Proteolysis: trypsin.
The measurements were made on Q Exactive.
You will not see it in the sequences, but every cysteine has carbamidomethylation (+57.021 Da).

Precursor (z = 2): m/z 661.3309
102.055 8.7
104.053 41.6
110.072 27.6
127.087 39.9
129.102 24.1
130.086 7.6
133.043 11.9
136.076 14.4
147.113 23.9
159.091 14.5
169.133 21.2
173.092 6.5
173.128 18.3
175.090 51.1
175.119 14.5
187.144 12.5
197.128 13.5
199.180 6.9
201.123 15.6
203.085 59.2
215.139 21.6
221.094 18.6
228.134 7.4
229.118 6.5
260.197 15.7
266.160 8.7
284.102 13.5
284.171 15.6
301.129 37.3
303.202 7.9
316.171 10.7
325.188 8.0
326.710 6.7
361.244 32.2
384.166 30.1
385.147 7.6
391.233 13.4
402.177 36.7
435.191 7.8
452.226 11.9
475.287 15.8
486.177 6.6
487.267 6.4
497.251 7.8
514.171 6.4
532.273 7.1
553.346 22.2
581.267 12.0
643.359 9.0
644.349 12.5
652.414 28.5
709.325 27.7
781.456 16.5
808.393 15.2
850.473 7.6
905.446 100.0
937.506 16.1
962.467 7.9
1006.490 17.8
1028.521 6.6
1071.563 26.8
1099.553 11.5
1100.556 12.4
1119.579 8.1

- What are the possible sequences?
  AMLTPVQEYNR, 0.99

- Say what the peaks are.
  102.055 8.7 immonium E
104.053 41.6 immonium M
110.072 27.6 ?
127.087 39.9 ?
129.102 24.1 ?
130.086 7.6 ?
133.043 11.9 ?
136.076 14.4 immonium Y
147.113 23.9 ?
159.091 14.5 ?
169.133 21.2 ?
173.092 6.5 ?
173.128 18.3 ?
175.090 51.1 a2
175.119 14.5 y1
187.144 12.5 ?
197.128 13.5 ?
199.180 6.9 ?
201.123 15.6 ?
203.085 59.2 b2
215.139 21.6 ?
221.094 18.6 ?
228.134 7.4 ?
229.118 6.5 ?
260.197 15.7 ?
266.160 8.7 ?
284.102 13.5 ?
284.171 15.6 ?
301.129 37.3 ?
303.202 7.9 ?
316.171 10.7 b3
325.188 8.0 int(PVQ)
326.710 6.7 ?
361.244 32.2 ?
384.166 30.1 ?
385.147 7.6 ?
391.233 13.4 ?
402.177 36.7 ?
435.191 7.8 ?
452.226 11.9 y3
475.287 15.8 ?
486.177 6.6 ?
487.267 6.4 ?
497.251 7.8 ?
514.171 6.4 ?
532.273 7.1 ?
553.346 22.2 ?
581.267 12.0 y4
643.359 9.0 ?
644.349 12.5 ?
652.414 28.5 ?
709.325 27.7 y5
781.456 16.5 ?
808.393 15.2 y6
850.473 7.6 ?
905.446 100.0 y7
937.506 16.1 ?
962.467 7.9 ?
1006.490 17.8 y8
1028.521 6.6 ?
1071.563 26.8 ?
1099.553 11.5 ?
1100.556 12.4 ?
1119.579 8.1 y9

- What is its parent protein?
  Large ribosomal subunit protein uL24m (mrpl40, Q7RXU7), residues 311 to 321.

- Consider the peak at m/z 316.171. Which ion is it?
  The annotation at m/z 316.171 is b3, which stands for the first 3 residues (AML), charge 1+.

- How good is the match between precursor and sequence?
  Calc. m/z 661.3321, error -1.8 ppm.

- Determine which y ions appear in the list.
  y1, y3, y4, y5, y6, y7, y8 and y9.